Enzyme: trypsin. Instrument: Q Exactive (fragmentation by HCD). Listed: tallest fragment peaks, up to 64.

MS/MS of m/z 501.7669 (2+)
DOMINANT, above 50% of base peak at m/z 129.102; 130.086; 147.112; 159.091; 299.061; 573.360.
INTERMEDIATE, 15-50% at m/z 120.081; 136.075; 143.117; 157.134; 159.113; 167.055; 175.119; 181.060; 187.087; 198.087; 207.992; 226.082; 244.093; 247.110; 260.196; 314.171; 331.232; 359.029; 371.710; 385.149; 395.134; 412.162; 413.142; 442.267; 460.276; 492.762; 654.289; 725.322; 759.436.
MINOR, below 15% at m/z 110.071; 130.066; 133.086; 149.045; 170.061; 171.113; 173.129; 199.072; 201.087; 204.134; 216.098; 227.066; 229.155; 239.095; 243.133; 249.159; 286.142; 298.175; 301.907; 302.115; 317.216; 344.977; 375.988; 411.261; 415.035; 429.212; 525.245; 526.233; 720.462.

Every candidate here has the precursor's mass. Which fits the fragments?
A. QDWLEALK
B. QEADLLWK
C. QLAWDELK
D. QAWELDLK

QDWLEALK, option A.

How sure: very strong
Labelled peaks:
m/z 129.102: y1-H2O
m/z 130.086: y1-NH3
m/z 147.112: y1
m/z 159.091: imm. W
m/z 201.087: int EA
m/z 216.098: a2
m/z 226.082: b2-H2O
m/z 227.066: b2-NH3
m/z 243.133: int LE
m/z 244.093: b2
m/z 260.196: y2
m/z 302.115: int DW
m/z 314.171: int LEA
m/z 331.232: y3
m/z 371.710: y6-NH3++
m/z 412.162: b3-H2O
m/z 413.142: b3-NH3
m/z 429.212: int WLE
m/z 442.267: y4-H2O
m/z 460.276: y4
m/z 492.762: precursor-H2O++
m/z 525.245: b4-H2O
m/z 526.233: b4-NH3
m/z 573.360: y5
m/z 654.289: b5-H2O
m/z 725.322: b6-H2O
m/z 759.436: y6